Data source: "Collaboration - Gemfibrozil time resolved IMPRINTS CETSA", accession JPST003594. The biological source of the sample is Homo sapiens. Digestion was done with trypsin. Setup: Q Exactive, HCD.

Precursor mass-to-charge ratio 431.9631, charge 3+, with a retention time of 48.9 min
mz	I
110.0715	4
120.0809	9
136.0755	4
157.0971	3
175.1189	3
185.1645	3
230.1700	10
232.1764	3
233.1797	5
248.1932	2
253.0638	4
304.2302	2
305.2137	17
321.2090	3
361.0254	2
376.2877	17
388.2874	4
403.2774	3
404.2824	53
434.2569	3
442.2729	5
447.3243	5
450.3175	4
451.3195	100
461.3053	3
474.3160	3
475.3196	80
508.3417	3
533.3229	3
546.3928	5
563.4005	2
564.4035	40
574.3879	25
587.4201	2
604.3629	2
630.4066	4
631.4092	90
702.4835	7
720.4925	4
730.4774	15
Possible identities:
- (tmtpro)-VAVGVIK(tmtpro) (99%)
Modified residues: a TMTpro tag on the N-terminus and a TMTpro tag on K7
Elemental formula: C48[13C]14H110N10[15N]4O14
Calculated monoisotopic mass: 1292.8677 Da
Bonds covered: 6 of 6
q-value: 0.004
Observed mass: 1292.867 Da
Order not fixed by the main ion series: none
Fragment matches: 451.3195: y1+; 564.4035: y2+; 720.4925: y4+; 404.2824: b1+; 475.3196: b2+; 574.3879: b3+; 631.4092: b4+; 730.4774: b5+; 702.4835: y4-H2O+; 376.2877: a1+; 447.3243: a2+; 546.3928: a3+; 157.0971: int VG; 305.2137: tag ion